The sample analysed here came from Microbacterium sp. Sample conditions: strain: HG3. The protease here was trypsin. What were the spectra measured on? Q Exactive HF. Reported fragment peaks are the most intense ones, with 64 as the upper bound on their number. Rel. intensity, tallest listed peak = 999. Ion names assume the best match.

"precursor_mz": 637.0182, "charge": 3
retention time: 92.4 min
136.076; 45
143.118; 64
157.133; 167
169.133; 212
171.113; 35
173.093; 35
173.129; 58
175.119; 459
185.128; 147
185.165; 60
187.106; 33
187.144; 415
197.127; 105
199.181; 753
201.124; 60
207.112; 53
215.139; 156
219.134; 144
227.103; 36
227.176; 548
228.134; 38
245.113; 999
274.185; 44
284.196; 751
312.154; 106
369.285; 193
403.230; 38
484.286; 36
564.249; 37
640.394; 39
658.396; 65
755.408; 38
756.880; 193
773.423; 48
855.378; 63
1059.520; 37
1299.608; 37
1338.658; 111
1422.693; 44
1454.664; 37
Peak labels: 175.119 y1, 403.230 y3, 658.396 y5, 773.423 y6, 756.880 y13^2+, 227.176 b2, 284.196 b3, 640.394 y5-18, 755.408 y6-18, 1299.608 y11-17, 199.181 a2, 143.118 internal-LG-28, 157.133 internal-AL-28, 169.133 internal-PV-28, 171.113 internal-LG, 185.128 internal-AL, 197.127 internal-PV, 312.154 internal-PVD, 484.286 internal-DVRI
Putative IDs:
#1 LLGLPVDEALDDVRIDR, fairly confident, 90%
Monoisotopic mass: 1908.0316 Da | Precursor error: +0.6 ppm | Intensity explained: 59% | Cleavages seen: 7 of 16 | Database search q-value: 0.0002 | Neutral mass: 1908.033 Da